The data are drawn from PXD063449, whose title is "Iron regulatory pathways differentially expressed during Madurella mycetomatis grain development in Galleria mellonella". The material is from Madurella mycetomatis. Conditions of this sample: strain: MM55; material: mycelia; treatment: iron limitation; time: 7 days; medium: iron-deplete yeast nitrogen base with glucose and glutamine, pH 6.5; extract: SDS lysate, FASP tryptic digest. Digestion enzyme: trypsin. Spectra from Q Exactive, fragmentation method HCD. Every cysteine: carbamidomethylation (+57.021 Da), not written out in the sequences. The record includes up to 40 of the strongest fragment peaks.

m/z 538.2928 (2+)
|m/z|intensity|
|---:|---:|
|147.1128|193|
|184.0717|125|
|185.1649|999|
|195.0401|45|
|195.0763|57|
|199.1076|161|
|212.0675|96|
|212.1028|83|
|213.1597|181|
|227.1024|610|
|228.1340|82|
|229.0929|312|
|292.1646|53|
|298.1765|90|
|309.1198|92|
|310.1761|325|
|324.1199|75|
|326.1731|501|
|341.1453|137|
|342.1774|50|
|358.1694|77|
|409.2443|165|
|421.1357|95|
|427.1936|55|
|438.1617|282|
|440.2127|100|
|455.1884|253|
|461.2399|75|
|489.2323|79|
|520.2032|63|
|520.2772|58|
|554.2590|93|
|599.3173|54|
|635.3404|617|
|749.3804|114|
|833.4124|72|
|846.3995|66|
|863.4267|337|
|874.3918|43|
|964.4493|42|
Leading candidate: VINNPEVYK
Match confidence: near certain, 99%
Mods: none
Chemical formula: C49H78N12O15
Calculated monoisotopic mass: 1074.5710 Da
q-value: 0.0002
Source protein: Nascent polypeptide-associated complex subunit alpha (MMYC01_209027, A0A175VTF2)
Protein's organism: Madurella mycetomatis
Peak labels: a2 (185.1649); y5 (635.3404); int. PE (227.1024); int. PEV (326.1731); y7 (863.4267); y2 (310.1761); int. NN (229.0929); int. NNPE (455.1884); y1 (147.1128); b2 (213.1597); y3 (409.2443); int. PE-CO (199.1076); int. NPE (341.1453); y6 (749.3804); int. NPEV (440.2127); int. NP (212.1028); int. IN (228.1340); int. PEVY (489.2323); y7-NH3 (846.3995); y4-H2O (520.2772); y2-H2O (292.1646); int. INN (342.1774)